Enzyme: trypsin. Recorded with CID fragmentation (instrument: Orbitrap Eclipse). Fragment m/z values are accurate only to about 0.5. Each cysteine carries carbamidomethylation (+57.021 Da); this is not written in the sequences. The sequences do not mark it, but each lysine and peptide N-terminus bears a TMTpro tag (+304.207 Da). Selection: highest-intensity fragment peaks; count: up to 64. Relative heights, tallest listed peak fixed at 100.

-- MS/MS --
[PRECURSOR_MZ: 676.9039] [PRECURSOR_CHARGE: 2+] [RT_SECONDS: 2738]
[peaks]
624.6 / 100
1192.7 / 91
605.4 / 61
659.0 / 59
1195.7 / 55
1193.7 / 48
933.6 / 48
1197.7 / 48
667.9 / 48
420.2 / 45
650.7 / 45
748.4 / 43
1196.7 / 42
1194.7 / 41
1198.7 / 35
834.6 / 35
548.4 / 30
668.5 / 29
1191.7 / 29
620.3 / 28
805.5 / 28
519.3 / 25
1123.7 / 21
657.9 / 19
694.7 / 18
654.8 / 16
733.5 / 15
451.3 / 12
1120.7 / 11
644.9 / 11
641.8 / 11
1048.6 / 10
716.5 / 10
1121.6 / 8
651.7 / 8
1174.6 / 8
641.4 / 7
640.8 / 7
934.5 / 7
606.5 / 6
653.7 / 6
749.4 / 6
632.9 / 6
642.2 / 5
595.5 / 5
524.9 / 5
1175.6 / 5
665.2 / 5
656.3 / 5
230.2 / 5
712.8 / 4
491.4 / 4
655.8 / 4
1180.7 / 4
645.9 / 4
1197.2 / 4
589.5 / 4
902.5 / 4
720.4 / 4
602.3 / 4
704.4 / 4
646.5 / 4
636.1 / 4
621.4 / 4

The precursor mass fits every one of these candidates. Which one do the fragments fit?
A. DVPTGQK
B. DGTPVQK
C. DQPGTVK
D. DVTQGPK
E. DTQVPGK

DVTQGPK, choice D.

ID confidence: near certain
Labelled peaks: 420.2 (b1), 451.3 (y1), 491.4 (a2), 519.3 (b2), 548.4 (y2), 602.3 (b3-H2O), 605.4 (y3), 606.5 (y3 isotope), 620.3 (b3), 621.4 (b3 isotope), 667.9 (precursor-H2O 2+), 716.5 (y4-NH3), 720.4 (a4), 733.5 (y4), 748.4 (b4), 749.4 (b4 isotope), 805.5 (b5), 834.6 (y5), 902.5 (b6), 933.6 (y6), 934.5 (y6 isotope)